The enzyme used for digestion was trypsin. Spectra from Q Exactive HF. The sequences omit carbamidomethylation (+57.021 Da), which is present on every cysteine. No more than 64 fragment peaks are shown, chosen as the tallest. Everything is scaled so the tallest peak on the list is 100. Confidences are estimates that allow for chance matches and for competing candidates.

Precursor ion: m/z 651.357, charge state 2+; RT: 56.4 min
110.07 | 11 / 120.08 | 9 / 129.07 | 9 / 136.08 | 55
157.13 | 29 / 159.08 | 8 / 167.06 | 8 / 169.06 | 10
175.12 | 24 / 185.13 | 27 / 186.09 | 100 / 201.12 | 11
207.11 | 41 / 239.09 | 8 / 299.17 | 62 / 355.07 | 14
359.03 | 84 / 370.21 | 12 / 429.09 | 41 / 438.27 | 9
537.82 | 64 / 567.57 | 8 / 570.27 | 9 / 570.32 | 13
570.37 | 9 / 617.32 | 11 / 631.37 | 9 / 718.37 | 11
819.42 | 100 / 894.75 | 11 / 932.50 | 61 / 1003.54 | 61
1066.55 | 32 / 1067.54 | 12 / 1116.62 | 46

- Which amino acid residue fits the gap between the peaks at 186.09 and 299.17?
  That is a gap of 113.08, so it matches leucine or isoleucine (L/I) (residue mass 113.08).

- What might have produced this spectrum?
  GQLALTTAELER, high, 99%

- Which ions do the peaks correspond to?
  157.13 [internal LA-CO]; 169.06 [b2-NH3]; 175.12 [y1]; 185.13 [internal LA]; 186.09 [b2]; 299.17 [b3]; 370.21 [b4]; 617.32 [y5]; 718.37 [y6]; 819.42 [y7]; 932.50 [y8]; 1003.54 [y9]; 1116.62 [y10]

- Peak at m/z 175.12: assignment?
  That's y1 at m/z 175.12, in other words the last residue (R), charge 1+.

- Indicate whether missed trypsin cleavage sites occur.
  No missed sites.

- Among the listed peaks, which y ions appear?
  y1, y5, y6, y7, y8, y9 and y10.

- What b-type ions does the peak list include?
  b2, b3 and b4.